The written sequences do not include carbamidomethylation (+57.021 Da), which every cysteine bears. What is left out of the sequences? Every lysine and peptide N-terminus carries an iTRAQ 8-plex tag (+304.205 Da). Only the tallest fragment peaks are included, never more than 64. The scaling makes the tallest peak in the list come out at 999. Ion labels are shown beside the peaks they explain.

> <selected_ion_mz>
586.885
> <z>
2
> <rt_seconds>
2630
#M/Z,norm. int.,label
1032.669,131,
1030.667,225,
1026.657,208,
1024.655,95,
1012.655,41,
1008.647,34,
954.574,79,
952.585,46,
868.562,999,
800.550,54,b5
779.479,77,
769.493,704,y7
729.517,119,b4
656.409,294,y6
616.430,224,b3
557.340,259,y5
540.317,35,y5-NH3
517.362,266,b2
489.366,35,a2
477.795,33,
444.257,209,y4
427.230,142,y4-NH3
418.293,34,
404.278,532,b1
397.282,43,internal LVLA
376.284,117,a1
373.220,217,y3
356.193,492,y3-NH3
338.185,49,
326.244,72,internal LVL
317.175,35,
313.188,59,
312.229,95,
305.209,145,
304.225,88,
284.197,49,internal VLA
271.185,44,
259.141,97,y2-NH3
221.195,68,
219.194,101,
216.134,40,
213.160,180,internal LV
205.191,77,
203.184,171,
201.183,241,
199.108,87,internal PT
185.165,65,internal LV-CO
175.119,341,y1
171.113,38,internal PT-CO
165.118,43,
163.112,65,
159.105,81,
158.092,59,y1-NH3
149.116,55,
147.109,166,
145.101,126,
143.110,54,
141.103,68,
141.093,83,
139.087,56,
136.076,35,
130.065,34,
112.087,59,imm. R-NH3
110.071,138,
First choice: VLVLAPTR
Chance of being right: 99%
PTMs: only the fixed ones
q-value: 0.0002
Neutral mass: 1171.755 Da
Stretches of unproven order: P6-T7

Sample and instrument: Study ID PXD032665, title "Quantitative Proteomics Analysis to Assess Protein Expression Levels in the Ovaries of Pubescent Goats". Sample species: Capra hircus. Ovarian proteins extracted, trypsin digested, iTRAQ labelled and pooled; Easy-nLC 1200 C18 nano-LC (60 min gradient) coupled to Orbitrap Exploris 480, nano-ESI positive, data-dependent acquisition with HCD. Experimental condition: strain: Anhui white goat; material: ovary; itraq mix: prepubertal and pubertal ovaries. Digested with trypsin.